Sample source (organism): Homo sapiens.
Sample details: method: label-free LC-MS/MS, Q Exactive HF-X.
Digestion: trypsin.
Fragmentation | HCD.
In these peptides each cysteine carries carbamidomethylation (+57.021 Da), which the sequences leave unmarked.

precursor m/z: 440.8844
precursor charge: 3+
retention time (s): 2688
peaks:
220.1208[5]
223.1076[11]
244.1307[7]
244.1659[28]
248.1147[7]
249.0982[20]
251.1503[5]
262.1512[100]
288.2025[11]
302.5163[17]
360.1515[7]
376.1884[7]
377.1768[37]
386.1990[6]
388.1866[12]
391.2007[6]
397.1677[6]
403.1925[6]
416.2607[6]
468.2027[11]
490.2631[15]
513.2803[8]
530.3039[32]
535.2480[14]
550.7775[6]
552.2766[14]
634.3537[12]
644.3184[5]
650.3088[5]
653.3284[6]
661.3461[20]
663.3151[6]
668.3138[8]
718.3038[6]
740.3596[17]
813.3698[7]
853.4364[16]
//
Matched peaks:
ion	m/z
y2	262.1512
y3	377.1768
y4	490.2631
y5	653.3284
y6	740.3596
y7	853.4364
b4	468.2027
b6	668.3138
y3-NH3	360.1515
y9-H2O(2+)	550.7775
b6-H2O	650.3088
b7-H2O	813.3698
int(HI)	251.1503
int(MQH)	397.1677
Proposed sequence: AMQHISYLN[Deamidated]SR
Conf.: confident
Modified residues: deamidation on N9 | Calculated monoisotopic mass: 1319.6292 Da | Bond coverage: 6 of 10 | Precursor neutral mass: 1319.631 Da | Order not fixed by the main ion series: A1-H4, S10-R11